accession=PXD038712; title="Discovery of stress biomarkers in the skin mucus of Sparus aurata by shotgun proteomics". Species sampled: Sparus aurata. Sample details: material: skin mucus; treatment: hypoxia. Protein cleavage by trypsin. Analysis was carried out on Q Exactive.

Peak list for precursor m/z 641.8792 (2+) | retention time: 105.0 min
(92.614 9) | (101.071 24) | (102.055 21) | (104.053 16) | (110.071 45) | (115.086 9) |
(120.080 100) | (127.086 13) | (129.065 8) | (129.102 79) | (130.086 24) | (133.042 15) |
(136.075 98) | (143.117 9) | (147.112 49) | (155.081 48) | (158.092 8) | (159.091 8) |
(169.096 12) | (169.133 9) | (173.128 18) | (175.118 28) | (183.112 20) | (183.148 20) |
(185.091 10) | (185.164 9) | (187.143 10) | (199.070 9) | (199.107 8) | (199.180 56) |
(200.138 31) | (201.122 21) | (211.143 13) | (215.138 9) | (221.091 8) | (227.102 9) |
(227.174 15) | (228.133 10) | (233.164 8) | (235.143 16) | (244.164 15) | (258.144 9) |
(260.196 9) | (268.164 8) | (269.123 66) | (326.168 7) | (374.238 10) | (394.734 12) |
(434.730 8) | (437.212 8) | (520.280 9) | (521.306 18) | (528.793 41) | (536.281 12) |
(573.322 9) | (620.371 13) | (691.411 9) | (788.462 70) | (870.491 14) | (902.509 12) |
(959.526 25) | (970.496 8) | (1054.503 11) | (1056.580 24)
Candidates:
* LLPGNPAVFNLK	99%
Modifications: none
Chemical formula: C61H99N15O15
Theoretical neutral mass: 1281.7445 Da
Precursor error: -0.5 ppm
Intensity explained: 49%
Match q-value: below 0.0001
Stretches of unproven order: none
Labelled peaks: 120.080 (immonium F), 129.102 (y1-H2O), 130.086 (y1-NH3), 147.112 (y1), 199.180 (a2), 227.174 (b2), 260.196 (y2), 268.164 (int LPG), 269.123 (int PGN), 374.238 (y3), 394.734 (y7++), 437.212 (int PGNPA), 520.280 (y10-NH3++), 521.306 (y4), 528.793 (y10++), 536.281 (int PGNPAV), 620.371 (y5), 691.411 (y6), 788.462 (y7), 902.509 (y8), 959.526 (y9), 1056.580 (y10)